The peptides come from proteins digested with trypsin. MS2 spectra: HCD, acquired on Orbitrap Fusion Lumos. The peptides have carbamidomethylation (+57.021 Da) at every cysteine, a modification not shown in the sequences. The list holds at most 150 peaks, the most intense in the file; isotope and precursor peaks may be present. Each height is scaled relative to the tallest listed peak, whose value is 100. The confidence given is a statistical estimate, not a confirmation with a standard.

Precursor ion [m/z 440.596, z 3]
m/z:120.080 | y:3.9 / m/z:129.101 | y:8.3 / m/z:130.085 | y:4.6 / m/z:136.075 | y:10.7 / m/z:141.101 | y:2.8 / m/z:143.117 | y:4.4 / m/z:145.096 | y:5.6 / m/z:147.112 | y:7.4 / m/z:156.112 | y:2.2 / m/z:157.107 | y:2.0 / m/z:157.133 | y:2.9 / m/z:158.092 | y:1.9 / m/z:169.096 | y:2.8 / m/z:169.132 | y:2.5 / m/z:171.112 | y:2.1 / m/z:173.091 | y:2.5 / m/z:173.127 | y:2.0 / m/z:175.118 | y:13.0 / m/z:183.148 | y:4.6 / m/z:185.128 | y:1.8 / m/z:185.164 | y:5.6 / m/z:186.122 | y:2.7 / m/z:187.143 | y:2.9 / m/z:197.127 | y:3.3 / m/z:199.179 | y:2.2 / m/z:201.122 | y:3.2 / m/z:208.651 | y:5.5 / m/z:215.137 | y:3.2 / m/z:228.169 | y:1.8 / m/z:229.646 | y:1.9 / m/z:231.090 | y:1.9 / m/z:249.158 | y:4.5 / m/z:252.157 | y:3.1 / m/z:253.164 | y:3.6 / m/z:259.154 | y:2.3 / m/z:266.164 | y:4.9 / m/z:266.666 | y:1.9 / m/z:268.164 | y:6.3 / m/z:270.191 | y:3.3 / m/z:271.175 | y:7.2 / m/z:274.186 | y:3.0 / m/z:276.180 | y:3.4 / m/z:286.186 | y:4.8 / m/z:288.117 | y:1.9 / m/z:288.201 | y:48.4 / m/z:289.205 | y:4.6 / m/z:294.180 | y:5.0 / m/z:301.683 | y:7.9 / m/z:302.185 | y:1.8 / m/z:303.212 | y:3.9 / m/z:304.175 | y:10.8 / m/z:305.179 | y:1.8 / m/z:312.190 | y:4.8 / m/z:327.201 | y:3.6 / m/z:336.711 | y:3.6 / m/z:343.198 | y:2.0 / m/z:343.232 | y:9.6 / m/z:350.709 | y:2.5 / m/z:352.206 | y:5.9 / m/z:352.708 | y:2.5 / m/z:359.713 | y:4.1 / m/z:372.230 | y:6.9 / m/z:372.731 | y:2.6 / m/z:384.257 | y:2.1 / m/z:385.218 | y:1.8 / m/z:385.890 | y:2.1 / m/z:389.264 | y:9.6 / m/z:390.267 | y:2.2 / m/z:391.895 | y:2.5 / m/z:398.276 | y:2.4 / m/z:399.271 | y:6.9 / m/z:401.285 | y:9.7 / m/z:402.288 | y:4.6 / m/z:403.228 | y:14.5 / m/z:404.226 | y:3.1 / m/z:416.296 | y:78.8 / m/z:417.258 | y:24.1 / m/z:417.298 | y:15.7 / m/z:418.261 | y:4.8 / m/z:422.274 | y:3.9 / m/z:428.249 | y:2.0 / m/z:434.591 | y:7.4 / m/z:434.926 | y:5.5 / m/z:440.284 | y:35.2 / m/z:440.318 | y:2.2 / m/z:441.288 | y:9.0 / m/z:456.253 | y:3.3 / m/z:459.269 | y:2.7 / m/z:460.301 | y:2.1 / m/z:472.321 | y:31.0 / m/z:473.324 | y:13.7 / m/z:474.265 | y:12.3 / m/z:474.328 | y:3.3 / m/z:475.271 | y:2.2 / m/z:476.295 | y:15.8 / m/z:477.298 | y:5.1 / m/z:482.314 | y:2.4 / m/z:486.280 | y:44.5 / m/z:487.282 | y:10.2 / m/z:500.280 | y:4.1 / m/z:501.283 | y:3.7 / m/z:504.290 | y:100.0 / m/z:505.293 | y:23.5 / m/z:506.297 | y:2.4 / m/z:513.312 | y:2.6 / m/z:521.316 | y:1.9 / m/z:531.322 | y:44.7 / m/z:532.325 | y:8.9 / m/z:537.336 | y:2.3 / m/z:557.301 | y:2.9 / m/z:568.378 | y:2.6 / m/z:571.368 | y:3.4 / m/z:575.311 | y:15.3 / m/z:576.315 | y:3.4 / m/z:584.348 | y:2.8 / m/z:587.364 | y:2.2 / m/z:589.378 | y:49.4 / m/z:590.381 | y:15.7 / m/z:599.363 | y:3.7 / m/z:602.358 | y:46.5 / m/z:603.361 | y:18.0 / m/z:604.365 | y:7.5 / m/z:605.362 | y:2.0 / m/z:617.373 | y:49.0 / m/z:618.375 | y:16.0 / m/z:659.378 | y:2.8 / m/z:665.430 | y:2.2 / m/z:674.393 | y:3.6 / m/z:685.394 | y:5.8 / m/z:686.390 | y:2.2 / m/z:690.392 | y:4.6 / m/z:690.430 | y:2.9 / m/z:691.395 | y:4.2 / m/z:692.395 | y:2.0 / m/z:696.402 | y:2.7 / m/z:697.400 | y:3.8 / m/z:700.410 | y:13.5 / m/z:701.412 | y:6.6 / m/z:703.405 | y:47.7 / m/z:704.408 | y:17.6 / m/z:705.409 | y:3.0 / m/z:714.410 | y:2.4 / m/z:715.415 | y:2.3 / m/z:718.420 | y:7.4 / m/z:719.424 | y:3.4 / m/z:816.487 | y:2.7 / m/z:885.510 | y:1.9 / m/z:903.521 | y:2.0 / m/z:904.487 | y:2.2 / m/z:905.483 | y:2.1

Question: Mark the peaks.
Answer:
147.112	y1 +K
303.212	y2 +R
416.296	y3 +L
208.651	y3^2+
531.322	y4 +D
266.164	y4^2+
602.358	y5 +A
301.683	y5^2+
703.405	y6 +T
352.206	y6^2+
816.487	y7 +L
903.521	y8 +S
304.175	b2 +RF
417.258	b3 +L
504.290	b4 +S
617.373	b5 +L
718.420	b6 +T
359.713	b6^2+
904.487	b8 +AD
129.101	y1-H2O
130.085	y1-NH3
286.186	y2-NH3
399.271	y3-NH3
513.312	y4-H2O
584.348	y5-H2O
685.394	y6-H2O
343.198	y6-H2O^2+
885.510	y8-H2O
486.280	b4-H2O
599.363	b5-H2O
700.410	b6-H2O
350.709	b6-H2O^2+
500.280	b9-H2O^2+
276.180	a2
389.264	a3
476.295	a4
589.378	a5
690.430	a6
434.591	precursor-H2O^3+
145.096	int(TA-CO)
173.091	int(TA)
173.127	int(LS-CO)
187.143	int(LT-CO)
197.127	int(LT-H2O)
201.122	int(LS)
215.137	int(LT)
270.191	int(LR)
288.117	int(TAD)
385.218	int(DLR)
456.253	int(ADLR)
120.080	imm F
266.666	y4^2+ iso1
302.185	y5^2+ iso1
305.179	b2 iso1
352.708	y6^2+ iso1
390.267	a3 iso1
417.298	y3 iso1
418.261	b3 iso1
434.926	precursor-H2O^3+ iso1
477.298	a4 iso1
487.282	b4-H2O iso1
505.293	b4 iso1
506.297	b4 iso2
532.325	y4 iso1
590.381	a5 iso1
603.361	y5 iso1
604.365	y5 iso2
605.362	y5 iso3
618.375	b5 iso1
701.412	b6-H2O iso1
704.408	y6 iso1
705.409	y6 iso2
719.424	b6 iso1
905.483	b8 iso1

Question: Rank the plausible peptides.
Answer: {"RFLSLTADLRK": 0.99}

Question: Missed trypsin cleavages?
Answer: The sequence shows 2: after R1 and R10.